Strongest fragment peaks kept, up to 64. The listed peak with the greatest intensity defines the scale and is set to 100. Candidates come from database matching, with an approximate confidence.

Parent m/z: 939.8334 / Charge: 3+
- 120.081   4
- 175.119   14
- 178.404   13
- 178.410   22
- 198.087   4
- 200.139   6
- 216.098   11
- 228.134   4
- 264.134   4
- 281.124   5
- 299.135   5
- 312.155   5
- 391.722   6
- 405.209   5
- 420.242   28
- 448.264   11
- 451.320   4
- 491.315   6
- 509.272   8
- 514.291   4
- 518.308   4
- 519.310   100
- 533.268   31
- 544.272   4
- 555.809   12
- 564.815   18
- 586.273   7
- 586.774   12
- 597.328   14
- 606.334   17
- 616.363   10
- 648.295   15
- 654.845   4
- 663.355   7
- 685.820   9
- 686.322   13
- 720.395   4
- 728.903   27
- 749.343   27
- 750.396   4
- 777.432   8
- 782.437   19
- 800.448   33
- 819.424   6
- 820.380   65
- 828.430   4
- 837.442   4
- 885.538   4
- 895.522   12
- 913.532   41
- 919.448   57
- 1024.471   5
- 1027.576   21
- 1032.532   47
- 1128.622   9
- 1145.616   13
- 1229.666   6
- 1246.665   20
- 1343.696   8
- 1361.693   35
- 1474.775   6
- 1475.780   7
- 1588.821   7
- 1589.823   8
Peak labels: y1 +R 175.12 | y3 +TE 405.21 | y4 +Q 533.27 | y5 +D 648.30 | y6 +T 749.34 | y7 +A 820.38 | y8 +V 919.45 | y9 +L 1032.53 | y10 +L 1145.62 | y11 +T 1246.67 | y12 +D 1361.69 | y13 +I 1474.78 | y14 +N 1588.82 | b1 +(+304.21)-D 420.24 | b2 +V 519.31 | b3 +P 616.36 | b5 +PS 800.45 | b6 +I 913.53 | b7 +N 1027.58 | b8 +T 1128.62 | b9 +T 1229.67 | b5-H2O 782.44 | b6-H2O 895.52 | a2 491.32 | a6 885.54 | NT-H2O internal 198.09 | IN-CO internal 200.14 | NT internal 216.10 | IN internal 228.13 | PPSIN internal 509.27 | y13 isotope 1475.78 | y14 isotope 1589.82
Peptide: (+304.21)-DVPPSINTTNIDTLLVATDQTER
Match confidence: very high, 99%
Modified residues: a TMTpro tag on the N-terminus | Elemental formula: C114[13C]7H202N30[15N]2O44 | Calculated mass: 2816.4728 Da | Mass error: +2.0 ppm | Matched intensity: 71% | Protein's organism: Homo sapiens | Precursor neutral mass: 2816.478 Da

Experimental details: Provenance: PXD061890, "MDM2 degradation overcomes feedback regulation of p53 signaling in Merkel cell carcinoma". Species: Homo sapiens. Proteolysis was carried out with trypsin. Fragmentation by HCD; spectra measured on Orbitrap Fusion Lumos.